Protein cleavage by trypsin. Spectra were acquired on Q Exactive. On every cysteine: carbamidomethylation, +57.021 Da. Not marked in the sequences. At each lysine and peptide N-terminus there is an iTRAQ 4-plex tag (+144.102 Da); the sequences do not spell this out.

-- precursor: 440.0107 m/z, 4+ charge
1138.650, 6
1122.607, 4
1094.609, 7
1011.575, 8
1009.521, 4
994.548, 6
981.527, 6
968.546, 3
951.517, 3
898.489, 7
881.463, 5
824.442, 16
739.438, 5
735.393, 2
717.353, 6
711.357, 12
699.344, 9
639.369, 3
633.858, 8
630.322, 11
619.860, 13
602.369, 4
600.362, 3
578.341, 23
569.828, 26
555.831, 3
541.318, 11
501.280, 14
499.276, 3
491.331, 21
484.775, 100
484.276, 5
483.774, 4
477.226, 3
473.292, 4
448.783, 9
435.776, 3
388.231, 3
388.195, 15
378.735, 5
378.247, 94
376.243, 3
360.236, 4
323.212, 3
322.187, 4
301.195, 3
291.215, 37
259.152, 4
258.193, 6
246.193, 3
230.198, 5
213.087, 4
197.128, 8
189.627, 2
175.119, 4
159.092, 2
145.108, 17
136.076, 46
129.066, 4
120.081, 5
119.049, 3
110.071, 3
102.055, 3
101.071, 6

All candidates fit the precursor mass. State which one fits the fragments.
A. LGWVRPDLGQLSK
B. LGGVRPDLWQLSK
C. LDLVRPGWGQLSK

A.

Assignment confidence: very high
Labelled peaks: 101.071 = imm Q | 145.108 = whole tag | 159.092 = imm W | 189.627 = y2^2+ | 213.087 = int. PD | 230.198 = a1 | 258.193 = b1 | 291.215 = y1 | 301.195 = y4-H2O^2+ | 360.236 = y2-H2O | 378.247 = y2 | 378.735 = b5^2+ | 484.775 = b7^2+ | 491.331 = y3 | 499.276 = int. GWVR | 541.318 = b8^2+ | 569.828 = b9^2+ | 600.362 = b4 | 602.369 = y4-NH3 | 633.858 = b10^2+ | 739.438 = b5-NH3 | 951.517 = b7-NH3 | 968.546 = b7 | 1138.650 = b9